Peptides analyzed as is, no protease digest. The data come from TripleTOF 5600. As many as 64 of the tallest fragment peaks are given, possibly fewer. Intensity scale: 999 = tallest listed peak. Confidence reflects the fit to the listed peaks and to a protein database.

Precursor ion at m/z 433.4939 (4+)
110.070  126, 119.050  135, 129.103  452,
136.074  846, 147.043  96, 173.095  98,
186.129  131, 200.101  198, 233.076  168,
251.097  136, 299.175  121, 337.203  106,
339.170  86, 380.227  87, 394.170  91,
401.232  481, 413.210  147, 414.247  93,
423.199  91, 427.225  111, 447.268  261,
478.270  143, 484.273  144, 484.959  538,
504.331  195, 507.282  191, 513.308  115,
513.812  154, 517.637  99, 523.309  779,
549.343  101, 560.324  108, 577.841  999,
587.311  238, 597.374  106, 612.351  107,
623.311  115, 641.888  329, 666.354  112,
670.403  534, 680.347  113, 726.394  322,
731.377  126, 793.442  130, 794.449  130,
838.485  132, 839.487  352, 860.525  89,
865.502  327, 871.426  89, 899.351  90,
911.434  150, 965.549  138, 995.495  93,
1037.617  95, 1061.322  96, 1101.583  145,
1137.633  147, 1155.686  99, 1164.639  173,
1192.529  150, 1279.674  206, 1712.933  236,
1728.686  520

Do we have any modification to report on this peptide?
Negative.

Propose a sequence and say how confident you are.
YDLGKGAAVIRSREPV (confidence 99%)

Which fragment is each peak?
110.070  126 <unassigned>, 119.050  135 <unassigned>, 129.103  452 <unassigned>,
136.074  846 <immonium Y>, 147.043  96 <unassigned>, 173.095  98 <unassigned>,
186.129  131 <int. GK>, 200.101  198 <int. GAA>, 233.076  168 <unassigned>,
251.097  136 <a2>, 299.175  121 <int. GAAV>, 337.203  106 <unassigned>,
339.170  86 <unassigned>, 380.227  87 <unassigned>, 394.170  91 <unassigned>,
401.232  481 <unassigned>, 413.210  147 <unassigned>, 414.247  93 <unassigned>,
423.199  91 <unassigned>, 427.225  111 <unassigned>, 447.268  261 <y13^3+>,
478.270  143 <unassigned>, 484.273  144 <unassigned>, 484.959  538 <y14^3+>,
504.331  195 <unassigned>, 507.282  191 <unassigned>, 513.308  115 <unassigned>,
513.812  154 <y9^2+>, 517.637  99 <unassigned>, 523.309  779 <y15^3+>,
549.343  101 <y10^2+>, 560.324  108 <unassigned>, 577.841  999 <y11^2+>,
587.311  238 <y5>, 597.374  106 <unassigned>, 612.351  107 <unassigned>,
623.311  115 <unassigned>, 641.888  329 <y12^2+>, 666.354  112 <unassigned>,
670.403  534 <y13^2+>, 680.347  113 <unassigned>, 726.394  322 <y6-17>,
731.377  126 <unassigned>, 793.442  130 <unassigned>, 794.449  130 <unassigned>,
838.485  132 <y7-18>, 839.487  352 <y7-17>, 860.525  89 <unassigned>,
865.502  327 <unassigned>, 871.426  89 <unassigned>, 899.351  90 <unassigned>,
911.434  150 <unassigned>, 965.549  138 <unassigned>, 995.495  93 <unassigned>,
1037.617  95 <unassigned>, 1061.322  96 <unassigned>, 1101.583  145 <unassigned>,
1137.633  147 <y11-17>, 1155.686  99 <unassigned>, 1164.639  173 <unassigned>,
1192.529  150 <unassigned>, 1279.674  206 <unassigned>, 1712.933  236 <unassigned>,
1728.686  520 <unassigned>